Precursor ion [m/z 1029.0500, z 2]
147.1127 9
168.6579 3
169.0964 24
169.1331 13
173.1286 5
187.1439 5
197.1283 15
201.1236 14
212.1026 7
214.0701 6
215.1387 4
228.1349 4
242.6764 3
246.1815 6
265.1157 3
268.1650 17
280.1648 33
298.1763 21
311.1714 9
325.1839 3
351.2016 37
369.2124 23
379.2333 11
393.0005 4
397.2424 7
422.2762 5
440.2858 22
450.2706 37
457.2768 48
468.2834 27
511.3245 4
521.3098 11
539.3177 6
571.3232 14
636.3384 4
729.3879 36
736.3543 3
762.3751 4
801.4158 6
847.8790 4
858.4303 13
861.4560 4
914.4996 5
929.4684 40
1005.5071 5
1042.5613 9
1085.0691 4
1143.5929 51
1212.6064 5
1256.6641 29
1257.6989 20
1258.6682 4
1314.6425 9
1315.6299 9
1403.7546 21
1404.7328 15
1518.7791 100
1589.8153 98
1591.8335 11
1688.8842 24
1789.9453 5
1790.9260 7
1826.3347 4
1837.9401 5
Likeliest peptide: APVTVAN[+0.9840]FITLAEGTNPNVK
Assignment confidence: near certain, 98%
Also possible: none
Formula: C92H149N23O30
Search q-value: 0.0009
Stretches of unproven order: A1-P2, G14-T15, P17-N18
Fragment assignments:
1518.78	y14
1589.82	y15
1143.59	y11
457.28	y4
929.47	y9
351.20	b4-H2O
450.27	b5-H2O
729.39	y7
280.16	int PVT-H2O
468.28	b5
169.10	b2
1688.88	y16
369.21	b4
440.29	a5
298.18	int PVT
1403.75	y13
268.17	b3
197.13	int PV
201.12	int VT
571.32	y5
858.43	y8
169.13	int PV-CO
521.31	b6-H2O
147.11	y1
311.17	int PNV
1042.56	y10
212.10	int NP
397.24	int PVTV
539.32	b6
801.42	b8
246.18	y2
1789.95	y17
914.50	b9
173.13	int VT-CO
187.14	int IT-CO
215.14	int IT
511.32	a6
636.34	b7-H2O

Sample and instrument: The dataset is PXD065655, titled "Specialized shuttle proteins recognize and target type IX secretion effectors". Source organism: Flavobacterium johnsoniae. The sample: strain: CJ1827 (streptomycin-resistant derivative of ATCC 17061); material: cell lysate; medium: Casitone Yeast Extract (CYE); extract: anti-GFP co-immunoprecipitation after DSSO cross-linking. The protease here was trypsin. Measured on Q Exactive Plus. Peaks come from MaxQuant's processed lists, in which most multiply charged fragments are given as 1+.